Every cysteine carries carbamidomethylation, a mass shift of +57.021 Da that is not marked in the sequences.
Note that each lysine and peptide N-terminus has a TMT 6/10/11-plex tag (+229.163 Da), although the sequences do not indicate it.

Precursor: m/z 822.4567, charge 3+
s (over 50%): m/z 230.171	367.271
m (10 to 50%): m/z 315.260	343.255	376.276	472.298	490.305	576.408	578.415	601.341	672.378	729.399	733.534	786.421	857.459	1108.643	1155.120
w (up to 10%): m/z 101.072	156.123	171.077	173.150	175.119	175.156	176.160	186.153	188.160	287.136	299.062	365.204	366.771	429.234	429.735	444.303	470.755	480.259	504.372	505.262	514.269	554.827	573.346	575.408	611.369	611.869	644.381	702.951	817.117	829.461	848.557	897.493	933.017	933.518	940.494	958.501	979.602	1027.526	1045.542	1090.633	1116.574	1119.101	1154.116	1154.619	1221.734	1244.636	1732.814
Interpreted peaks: y1 +K (376.276) | y2 +K (733.534) | y2++ (367.271) | y3 +N[Deamidated] (848.557) | y4 +M (979.602) | y4++ (490.305) | y5 +E (1108.643) | y5++ (554.827) | y6 +I (1221.734) | y6++ (611.369) | y13++ (897.493) | y14++ +A (933.017) | b1 +L (343.255) | b2 +E (472.298) | b3 +E (601.341) | b4 +A (672.378) | b5 +G (729.399) | b6 +G (786.421) | b7 +A (857.459) | b8 +T (958.501) | b9 +S (1045.542) | b10 +A (1116.574) | b11 +Q (1244.636) | b15 (1732.814) | y5-H2O (1090.633) | b8-H2O (940.494) | b9-H2O (1027.526) | a1 (315.260) | a2 (444.303) | a3 (573.346) | a4 (644.381) | a7 (829.461) | int SAQ (287.136) | imm Q (101.072) | tag ion (230.171) | y6++ 13C (611.869) | y14++ 13C (933.518)
Assignment: LEEAGGATSAQIEMN[Deamidated]KK (99%)
Modifications: deamidation on N15
Calculated monoisotopic mass: 2464.3452 Da
Error: +1.3 ppm
Share of listed intensity explained: 77%
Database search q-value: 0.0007

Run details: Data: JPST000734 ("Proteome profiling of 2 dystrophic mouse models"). Sample source (organism): Mus musculus. Experimental condition: strain: C57BL/6 background; material: tibialis anterior muscle; health: mixed: healthy and Duchenne muscular dystrophy models; time: 80 weeks of age; multiplexed genotypes: wild type, mdx, mdx52 (3 mice each); fraction: IEF fraction 44. Enzyme: trypsin. The instrument in this experiment was Q Exactive; ions were fragmented by HCD.